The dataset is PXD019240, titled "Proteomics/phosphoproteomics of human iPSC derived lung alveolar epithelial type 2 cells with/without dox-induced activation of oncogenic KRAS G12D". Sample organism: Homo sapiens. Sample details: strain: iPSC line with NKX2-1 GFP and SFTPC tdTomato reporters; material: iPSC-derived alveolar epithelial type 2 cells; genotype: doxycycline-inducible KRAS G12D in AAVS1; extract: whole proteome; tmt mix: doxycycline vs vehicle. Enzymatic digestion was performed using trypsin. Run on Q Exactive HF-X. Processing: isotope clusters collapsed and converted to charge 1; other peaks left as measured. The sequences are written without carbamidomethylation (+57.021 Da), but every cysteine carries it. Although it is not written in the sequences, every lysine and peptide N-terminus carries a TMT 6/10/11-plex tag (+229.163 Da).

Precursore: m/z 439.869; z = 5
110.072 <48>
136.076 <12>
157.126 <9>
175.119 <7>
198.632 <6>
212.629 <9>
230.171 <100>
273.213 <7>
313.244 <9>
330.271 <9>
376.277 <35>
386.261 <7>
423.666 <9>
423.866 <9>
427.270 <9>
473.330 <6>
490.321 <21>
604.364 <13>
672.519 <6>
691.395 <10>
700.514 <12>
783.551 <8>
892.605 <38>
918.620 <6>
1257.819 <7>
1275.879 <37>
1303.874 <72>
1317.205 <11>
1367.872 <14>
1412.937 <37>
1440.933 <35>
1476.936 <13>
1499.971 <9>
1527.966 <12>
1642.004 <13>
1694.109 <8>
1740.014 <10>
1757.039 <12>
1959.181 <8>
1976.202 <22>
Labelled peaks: whole tag = 230.171 | b5-CH4SO+ = 1303.874 | imm H = 110.072 | y1+ = 376.277 | b6-CH4SO+ = 1440.933 | y2+ = 490.321 | b5+ = 1367.872 | b8-CH4SO+ = 1642.004 | y3+ = 604.364 | b2+ = 700.514 | imm Y = 136.076 | b7-CH4SO+ = 1527.966 | y4+ = 691.395 | b3-CH4SO+ = 783.551 | a2+ = 672.519
Candidates, best first:
  LKM(ox)YKHSNNK - 99%
Mods: oxidation on M3
Chemical formula: C87[13C]16H171N21[15N]4O24S
Intensity explained: 57%
Cleavages seen: 6 of 9
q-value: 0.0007
Organism: Homo sapiens
Measured neutral mass: 2194.309 Da